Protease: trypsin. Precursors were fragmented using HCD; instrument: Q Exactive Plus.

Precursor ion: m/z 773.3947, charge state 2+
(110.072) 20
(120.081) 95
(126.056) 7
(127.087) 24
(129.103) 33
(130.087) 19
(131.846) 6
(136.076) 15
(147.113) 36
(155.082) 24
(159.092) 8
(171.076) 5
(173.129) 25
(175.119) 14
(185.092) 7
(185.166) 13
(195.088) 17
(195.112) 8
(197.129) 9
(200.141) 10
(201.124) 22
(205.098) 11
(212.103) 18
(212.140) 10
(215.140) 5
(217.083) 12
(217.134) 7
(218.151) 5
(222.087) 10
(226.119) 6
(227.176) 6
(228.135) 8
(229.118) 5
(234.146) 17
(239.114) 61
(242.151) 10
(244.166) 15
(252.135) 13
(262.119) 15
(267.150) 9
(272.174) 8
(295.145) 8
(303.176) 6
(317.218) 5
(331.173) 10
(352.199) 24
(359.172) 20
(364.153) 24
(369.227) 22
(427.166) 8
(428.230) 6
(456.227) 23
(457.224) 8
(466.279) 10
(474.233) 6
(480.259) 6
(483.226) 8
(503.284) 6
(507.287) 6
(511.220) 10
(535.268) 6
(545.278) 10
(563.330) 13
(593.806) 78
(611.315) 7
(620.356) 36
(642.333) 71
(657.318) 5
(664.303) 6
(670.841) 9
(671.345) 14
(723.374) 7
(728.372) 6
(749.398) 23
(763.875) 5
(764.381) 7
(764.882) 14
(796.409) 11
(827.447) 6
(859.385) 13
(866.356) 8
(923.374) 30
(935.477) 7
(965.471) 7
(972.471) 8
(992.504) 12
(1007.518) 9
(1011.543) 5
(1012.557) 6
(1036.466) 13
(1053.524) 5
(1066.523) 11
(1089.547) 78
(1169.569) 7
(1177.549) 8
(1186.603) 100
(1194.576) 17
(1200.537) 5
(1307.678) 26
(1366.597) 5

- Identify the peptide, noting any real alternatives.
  {"THIQTFLENMSPK": "highly likely, 95%"}

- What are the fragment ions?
  imm(F) at 120.08; b2 at 239.11; y1 at 147.11; y1-18 at 129.10; y11 at 1307.68; b3 at 352.20; imm(H) at 110.07; y1-17 at 130.09; y10 at 1194.58; y2 at 244.17; precursor-17(2+) at 764.88; y9 at 1066.52; y10-17 at 1177.55; precursor-18(2+) at 764.38; y8 at 965.47; b4 at 480.26; y8-18(2+) at 474.23; b6 at 728.37
Probable second peptide in the scan: FGGPPPGWEGPPPPR/2 at m/z 772.89, with y1 at 175.12; b2 at 205.10; b3 at 262.12; y2 at 272.17; b4 at 359.17; y3 at 369.23; b5 at 456.23; y4 at 466.28; y5 at 563.33; y6 at 620.36; y7 at 749.40; y8 at 935.48; y10 at 1089.55; y11 at 1186.60